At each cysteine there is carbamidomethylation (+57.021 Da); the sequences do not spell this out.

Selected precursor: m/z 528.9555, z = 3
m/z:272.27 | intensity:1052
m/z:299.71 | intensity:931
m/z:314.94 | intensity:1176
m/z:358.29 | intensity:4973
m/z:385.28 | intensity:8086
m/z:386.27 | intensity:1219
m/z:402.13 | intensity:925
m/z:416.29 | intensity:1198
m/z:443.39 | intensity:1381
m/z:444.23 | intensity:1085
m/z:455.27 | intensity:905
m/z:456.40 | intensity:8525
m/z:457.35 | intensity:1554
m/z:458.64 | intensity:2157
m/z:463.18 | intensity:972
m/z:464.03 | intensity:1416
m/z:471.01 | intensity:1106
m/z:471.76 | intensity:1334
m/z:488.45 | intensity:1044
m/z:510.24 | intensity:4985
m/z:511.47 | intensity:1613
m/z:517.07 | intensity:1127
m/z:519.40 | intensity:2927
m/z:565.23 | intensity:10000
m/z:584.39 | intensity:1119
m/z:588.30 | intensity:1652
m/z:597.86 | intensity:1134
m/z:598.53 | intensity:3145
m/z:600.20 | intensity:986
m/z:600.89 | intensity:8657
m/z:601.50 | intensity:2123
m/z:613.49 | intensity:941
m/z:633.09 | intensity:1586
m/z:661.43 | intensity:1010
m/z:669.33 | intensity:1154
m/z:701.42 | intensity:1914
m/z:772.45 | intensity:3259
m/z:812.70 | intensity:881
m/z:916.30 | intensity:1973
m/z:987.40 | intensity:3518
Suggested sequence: LPS(ph)PLLASGAAAAPLR
Probability correct: 0.90
Elemental formula: C68H118N19O22P
Calculated monoisotopic mass: 1583.8436 Da
Bond coverage: 7 of 15
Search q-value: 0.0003
Precursor neutral mass: 1583.845 Da
Interpreted peaks:
299.71	y6^2
385.28	y3
386.27	y3+i
456.40	y4
457.35	y4+i
458.64	b9^2
565.23	b12^2
588.30	b5
598.53	y6
600.89	b13^2
669.33	y7
701.42	b6
772.45	b7
916.30	b9
987.40	b10

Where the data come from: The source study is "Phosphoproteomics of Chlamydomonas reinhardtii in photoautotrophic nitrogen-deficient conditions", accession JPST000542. Conditions of this sample: organism: Chlamydomonas reinhardtii; material: cells; genotype: tar1-1 mutant; medium: photoautotrophic, nitrogen-deficient, air with 5% CO2. The digest was prepared with trypsin. Mass spectrometer: LTQ Orbitrap. Low-resolution MS/MS; allow 0.5 m/z on fragment masses.